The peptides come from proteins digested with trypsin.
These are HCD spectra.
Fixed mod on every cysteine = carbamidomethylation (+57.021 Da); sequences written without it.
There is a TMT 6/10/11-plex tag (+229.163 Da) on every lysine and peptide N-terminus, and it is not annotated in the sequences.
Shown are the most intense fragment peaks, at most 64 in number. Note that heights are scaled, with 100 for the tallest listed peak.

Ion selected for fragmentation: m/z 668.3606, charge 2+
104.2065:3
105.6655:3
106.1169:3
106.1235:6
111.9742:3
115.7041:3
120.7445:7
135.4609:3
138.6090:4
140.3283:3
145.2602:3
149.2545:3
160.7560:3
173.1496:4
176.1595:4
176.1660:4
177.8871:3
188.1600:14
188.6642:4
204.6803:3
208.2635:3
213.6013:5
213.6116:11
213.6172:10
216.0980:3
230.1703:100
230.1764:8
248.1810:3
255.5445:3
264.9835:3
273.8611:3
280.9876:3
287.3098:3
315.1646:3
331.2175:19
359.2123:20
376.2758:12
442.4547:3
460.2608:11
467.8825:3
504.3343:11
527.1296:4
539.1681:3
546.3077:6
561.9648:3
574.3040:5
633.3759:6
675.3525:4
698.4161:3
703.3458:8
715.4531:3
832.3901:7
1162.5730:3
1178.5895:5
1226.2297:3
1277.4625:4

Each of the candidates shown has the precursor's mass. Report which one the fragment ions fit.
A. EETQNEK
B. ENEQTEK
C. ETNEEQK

Answer: C
Matched b and y ion counts: 2 for A, 2 for B and 8 for C.

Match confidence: 0.99
Matched peaks: [(230.1703, "intact tag"), (331.2175, "a(1)"), (359.2123, "b(1)"), (376.2758, "y(1)"), (460.2608, "b(2)"), (504.3343, "y(2)"), (546.3077, "a(3)"), (574.3040, "b(3)"), (633.3759, "y(3)"), (675.3525, "a(4)"), (703.3458, "b(4)"), (832.3901, "b(5)")]